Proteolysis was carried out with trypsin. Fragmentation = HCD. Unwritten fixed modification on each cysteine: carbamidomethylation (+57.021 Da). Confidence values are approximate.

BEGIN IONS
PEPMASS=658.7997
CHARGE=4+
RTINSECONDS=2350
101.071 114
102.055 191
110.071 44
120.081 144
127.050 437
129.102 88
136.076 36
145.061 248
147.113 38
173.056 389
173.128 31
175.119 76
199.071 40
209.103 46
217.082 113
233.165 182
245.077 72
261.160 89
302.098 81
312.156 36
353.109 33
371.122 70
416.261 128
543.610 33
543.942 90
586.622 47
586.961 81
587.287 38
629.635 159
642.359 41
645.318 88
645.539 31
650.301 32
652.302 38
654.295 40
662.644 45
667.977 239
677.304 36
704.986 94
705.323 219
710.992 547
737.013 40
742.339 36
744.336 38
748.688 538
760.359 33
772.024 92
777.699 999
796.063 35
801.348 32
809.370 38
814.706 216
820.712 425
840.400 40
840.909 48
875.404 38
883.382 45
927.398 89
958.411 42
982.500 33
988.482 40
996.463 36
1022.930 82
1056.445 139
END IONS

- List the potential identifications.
  GDESLEDEERSGRPSEVDNDQLR
Estimated probability: 0.99

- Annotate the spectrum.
  777.70 is y20³⁺ | 710.99 is y18³⁺ | 748.69 is y19³⁺ | 820.71 is y21³⁺ | 173.06 is b2 | 145.06 is a2 | 667.98 is y17³⁺ | 102.06 is Imm-E | 629.64 is y16³⁺ | 416.26 is y3 | 101.07 is Imm-Q | 217.08 is internal ES | 302.10 is b3 | 586.96 is y15³⁺+i | 175.12 is y1 | 245.08 is internal DE | 371.12 is b4-H2O | 586.62 is y15³⁺ | 199.07 is internal ES-H2O | 654.30 is precursor-H2O⁴⁺ | 742.34 is y6-H2O | 543.61 is y14³⁺ | 760.36 is y6

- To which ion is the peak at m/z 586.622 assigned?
  Assignment for m/z 586.622: y15³⁺, i.e. the last 15 residues (ERSGRPSEVDNDQLR), charge 3+.

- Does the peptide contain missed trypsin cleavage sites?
  1 found, after R10.

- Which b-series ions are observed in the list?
  b2 and b3.